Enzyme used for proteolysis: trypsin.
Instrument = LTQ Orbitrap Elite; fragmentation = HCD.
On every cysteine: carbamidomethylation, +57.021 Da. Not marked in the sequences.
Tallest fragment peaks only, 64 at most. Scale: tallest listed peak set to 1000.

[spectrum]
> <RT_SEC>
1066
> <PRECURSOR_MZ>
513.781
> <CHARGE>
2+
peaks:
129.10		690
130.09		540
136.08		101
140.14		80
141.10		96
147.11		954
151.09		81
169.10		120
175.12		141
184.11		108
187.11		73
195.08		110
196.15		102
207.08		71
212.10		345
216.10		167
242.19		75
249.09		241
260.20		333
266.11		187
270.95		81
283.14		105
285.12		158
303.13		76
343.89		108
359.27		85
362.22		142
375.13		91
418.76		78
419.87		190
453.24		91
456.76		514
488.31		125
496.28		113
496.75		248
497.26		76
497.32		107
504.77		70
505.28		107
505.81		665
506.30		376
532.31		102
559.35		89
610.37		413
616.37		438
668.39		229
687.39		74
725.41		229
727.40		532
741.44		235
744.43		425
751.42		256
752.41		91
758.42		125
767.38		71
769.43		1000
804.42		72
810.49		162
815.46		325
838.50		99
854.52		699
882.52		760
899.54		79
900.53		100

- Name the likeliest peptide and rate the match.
  NPAQGAEVLK (99%)

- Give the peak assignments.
  147.11 y1; 129.10 y1-H2O; 130.09 y1-NH3; 727.40 y7-NH3; 456.76 y9^2+; 616.37 y6; 744.43 y7; 212.10 b2; 260.20 y2; 815.46 y8; 266.11 b3-NH3; 488.31 y4; 195.08 b2-NH3; 184.11 a2; 283.14 b3; 559.35 y5; 359.27 y3; 242.19 y2-H2O; 767.38 b8

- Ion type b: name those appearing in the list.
  b2, b3 and b8.

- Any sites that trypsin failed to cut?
  Missed sites: 0.

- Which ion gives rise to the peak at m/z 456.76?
  m/z 456.76 is y9^2+: the last 9 residues (PAQGAEVLK), charge 2+.